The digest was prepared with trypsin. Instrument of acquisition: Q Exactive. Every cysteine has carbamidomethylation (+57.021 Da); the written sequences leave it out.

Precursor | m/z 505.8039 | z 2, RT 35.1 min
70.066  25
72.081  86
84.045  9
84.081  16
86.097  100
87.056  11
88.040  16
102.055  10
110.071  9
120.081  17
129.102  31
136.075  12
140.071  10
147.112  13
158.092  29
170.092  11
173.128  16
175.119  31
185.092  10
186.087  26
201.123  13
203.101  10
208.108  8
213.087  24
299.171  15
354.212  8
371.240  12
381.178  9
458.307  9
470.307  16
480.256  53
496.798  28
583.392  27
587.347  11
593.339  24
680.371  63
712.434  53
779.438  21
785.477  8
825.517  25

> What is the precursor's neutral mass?
It comes to 1009.593 Da, via (m/z − 1.00728) × 2.

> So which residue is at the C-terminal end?
It is arginine (R).

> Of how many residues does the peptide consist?
Number of residues: 9.

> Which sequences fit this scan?
NAIEIVPVR (prob. 0.99)

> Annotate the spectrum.
immonium P = 70.066, immonium V = 72.081, immonium E-H2O = 84.045, immonium L/I = 86.097, a_1 = 87.056, immonium E = 102.055, a_2 = 158.092, y_1 = 175.119, b_2 = 186.087, b_3 = 299.171, y_3-NH3 = 354.212, y_3 = 371.240, y_4 = 470.307, parent-H2O^2 = 496.798, y_5 = 583.392, y_6 = 712.434, y_7 = 825.517
Likely interfering peptide: ETVSLSFAR [z=2] - y_4 = 480.256, y_5 = 593.339, y_6 = 680.371, y_7 = 779.438